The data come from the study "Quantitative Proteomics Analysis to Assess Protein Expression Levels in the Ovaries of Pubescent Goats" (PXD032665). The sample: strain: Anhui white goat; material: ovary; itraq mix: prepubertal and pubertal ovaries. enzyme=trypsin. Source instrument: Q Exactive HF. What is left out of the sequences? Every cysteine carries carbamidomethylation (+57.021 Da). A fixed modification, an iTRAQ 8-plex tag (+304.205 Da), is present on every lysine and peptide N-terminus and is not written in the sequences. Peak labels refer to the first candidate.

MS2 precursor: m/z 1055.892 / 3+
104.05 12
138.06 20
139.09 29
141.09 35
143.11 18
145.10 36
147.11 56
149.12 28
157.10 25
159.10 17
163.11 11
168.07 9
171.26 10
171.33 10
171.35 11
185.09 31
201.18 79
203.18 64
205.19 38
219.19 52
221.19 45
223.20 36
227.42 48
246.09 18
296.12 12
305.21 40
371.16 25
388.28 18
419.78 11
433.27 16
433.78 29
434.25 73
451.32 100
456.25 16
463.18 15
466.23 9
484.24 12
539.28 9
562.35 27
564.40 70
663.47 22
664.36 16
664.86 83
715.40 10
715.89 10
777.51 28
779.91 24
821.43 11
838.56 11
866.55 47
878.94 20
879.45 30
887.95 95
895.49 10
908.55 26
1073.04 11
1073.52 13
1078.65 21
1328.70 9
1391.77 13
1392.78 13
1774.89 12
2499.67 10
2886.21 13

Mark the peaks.
104.05 (imm. M), 157.10 (int. PS-CO), 185.09 (int. PS), 246.09 (int. MN), 433.78 (b_2^2), 434.25 (b_1), 451.32 (y_1), 484.24 (int. PSEGL), 564.40 (y_2), 663.47 (y_3), 664.86 (b_6^2), 715.40 (b_7^2), 777.51 (y_4), 779.91 (b_8^2), 821.43 (b_9-H2O^2), 838.56 (a_2), 866.55 (b_2), 878.94 (b_10-H2O^2), 879.45 (b_10-NH3^2), 887.95 (b_10^2), 908.55 (y_5), 1073.04 (b_14^2), 1078.65 (y_7), 1328.70 (b_6), 1391.77 (y_10), 1774.89 (b_10)

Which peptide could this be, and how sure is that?
EKPSYDTETDPSEGLMNVLK
Reliability: high
Could also be: none